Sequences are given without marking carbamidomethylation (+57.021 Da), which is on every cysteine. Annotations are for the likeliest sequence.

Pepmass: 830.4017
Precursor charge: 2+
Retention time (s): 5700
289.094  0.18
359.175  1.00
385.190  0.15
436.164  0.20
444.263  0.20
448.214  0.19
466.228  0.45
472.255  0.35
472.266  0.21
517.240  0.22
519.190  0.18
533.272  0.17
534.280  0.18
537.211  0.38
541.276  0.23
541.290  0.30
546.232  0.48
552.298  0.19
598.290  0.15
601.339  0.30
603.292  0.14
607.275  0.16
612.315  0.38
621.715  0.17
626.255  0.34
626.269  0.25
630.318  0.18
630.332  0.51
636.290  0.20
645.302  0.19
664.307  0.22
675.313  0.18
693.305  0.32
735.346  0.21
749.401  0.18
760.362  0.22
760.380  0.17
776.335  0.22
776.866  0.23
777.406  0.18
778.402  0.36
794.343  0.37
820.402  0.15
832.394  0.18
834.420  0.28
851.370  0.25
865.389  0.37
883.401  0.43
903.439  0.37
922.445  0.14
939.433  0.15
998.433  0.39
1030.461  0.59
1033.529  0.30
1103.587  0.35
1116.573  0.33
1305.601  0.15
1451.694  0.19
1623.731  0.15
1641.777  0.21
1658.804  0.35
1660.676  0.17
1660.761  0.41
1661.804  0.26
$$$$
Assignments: 466.228 -> y4, 626.255 -> y5 +C, 883.401 -> y8 +GSI, 1030.461 -> y9 +F, 359.175 -> b3 +MIN, 472.255 -> b4 +I, 630.332 -> b6 +SA, 777.406 -> b7 +F, 834.420 -> b8 +G, 448.214 -> y4-H2O, 865.389 -> y8-H2O, 541.276 -> b5-H2O, 612.315 -> b6-H2O, 760.362 -> b7-NH3, 903.439 -> b9-H2O, 1305.601 -> b12-NH3, 1451.694 -> b13-H2O, 444.263 -> a4, 749.401 -> a7, 436.164 -> internal CQF, 537.211 -> internal CQFT
Putative IDs:
#1 MINISAFGSICQFTA, probability 0.99
Mods: only the fixed ones
Formula: C73H114N18O22S2
Calculated mass: 1658.7796 Da
Mass error: +5.5 ppm
Share of listed intensity explained: 42%
Backbone bonds with an ion: 7 of 14
Neutral mass: 1658.789 Da
Peptide ends: one end was not made by the enzyme
Residues whose order the peaks leave open: M1-N3, S5-A6, S9-I10, Q12-A15

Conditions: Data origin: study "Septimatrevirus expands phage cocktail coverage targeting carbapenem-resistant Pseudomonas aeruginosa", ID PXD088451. Protease: trypsin. Recorded on timsTOF HT.